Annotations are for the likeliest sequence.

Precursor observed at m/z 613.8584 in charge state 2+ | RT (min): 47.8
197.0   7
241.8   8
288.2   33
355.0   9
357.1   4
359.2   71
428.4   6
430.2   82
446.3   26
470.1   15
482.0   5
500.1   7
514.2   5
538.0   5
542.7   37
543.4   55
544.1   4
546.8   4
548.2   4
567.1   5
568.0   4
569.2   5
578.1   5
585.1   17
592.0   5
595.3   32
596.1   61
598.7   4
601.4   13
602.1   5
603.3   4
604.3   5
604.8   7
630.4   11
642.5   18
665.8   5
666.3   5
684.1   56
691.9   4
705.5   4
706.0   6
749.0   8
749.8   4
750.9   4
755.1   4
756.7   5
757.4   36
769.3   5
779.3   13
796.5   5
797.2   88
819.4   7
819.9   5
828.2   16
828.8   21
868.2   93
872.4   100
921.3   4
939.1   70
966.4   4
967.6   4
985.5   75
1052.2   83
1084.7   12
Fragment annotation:
288.2 → y2
359.2 → y3
430.2 → y4
543.4 → y5
642.5 → y6
757.4 → y7
872.4 → y8
985.5 → y9
1084.7 → y10
542.7 → y10++
355.0 → b4
470.1 → b5
585.1 → b6
684.1 → b7
797.2 → b8
868.2 → b9
967.6 → y9-H2O
567.1 → b6-H2O
666.3 → b7-H2O
779.3 → b8-H2O
921.3 → b10-H2O
604.8 → p-H2O++
Suggested sequence: AAVLDDVIAALR - 99%
Calculated mass: 1225.7030 Da | Precursor mass error: -0.6 ppm | Share of listed intensity explained: 63% | Bonds covered: 9 of 11 | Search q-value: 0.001 | From protein: Alpha/beta hydrolase fold protein (VNG_0492H, Q9HRY1) | Location: 209-220 | Organism: Halobacterium salinarum

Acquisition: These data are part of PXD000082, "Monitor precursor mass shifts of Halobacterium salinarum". Species in the dataset: Halobacterium salinarum and Homo sapiens. Conditions of this sample: strain: NRC-1; material: gas vesicle-depleted cell lysate; medium: complex Halobacterium medium with trace metals (CM+). The sample was digested using trypsin. Fragmentation by CID; spectra measured on LTQ Orbitrap. Fragment tolerance: 0.5 m/z.